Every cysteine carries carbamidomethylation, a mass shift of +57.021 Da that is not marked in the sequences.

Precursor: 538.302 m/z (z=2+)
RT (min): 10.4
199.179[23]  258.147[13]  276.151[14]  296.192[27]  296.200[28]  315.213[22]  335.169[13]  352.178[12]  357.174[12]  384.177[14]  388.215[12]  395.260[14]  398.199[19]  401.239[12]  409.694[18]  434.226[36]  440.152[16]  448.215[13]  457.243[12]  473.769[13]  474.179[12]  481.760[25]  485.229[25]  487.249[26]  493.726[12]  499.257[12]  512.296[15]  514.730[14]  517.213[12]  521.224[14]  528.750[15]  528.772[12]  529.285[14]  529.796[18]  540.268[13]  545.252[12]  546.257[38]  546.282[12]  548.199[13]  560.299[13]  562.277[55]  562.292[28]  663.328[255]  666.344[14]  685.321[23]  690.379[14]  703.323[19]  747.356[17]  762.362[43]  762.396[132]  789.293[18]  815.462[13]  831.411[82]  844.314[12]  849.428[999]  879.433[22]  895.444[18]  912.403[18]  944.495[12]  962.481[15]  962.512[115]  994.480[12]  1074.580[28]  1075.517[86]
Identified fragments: 276.15 is y2, 434.23 is y4, 562.28 is y5, 663.33 is y6, 762.40 is y7, 849.43 is y8, 962.51 is y9, 481.76 is y9++, 258.15 is y2-H2O, 545.25 is y5-NH3, 831.41 is y8-H2O, 944.50 is y9-H2O, 395.26 is b4-H2O, 199.18 is a2, 401.24 is int ISVT
Top candidate: IISVTQSAEK
ID confidence: 99%
Modified residues: none
Molecular formula: C46H82N12O17
Share of listed intensity explained: 66%
Cleavages seen: 7 of 9
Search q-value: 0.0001
From protein: Protein LST7 (LST7, P53237)

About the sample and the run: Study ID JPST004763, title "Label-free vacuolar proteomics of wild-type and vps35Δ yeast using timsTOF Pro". Sample source (organism): Saccharomyces cerevisiae. The sample: strain: BY4741; material: isolated vacuoles; genotype: vps35 deletion; time: stationary phase. Digestion protease: trypsin. MS instrument: timsTOF Pro.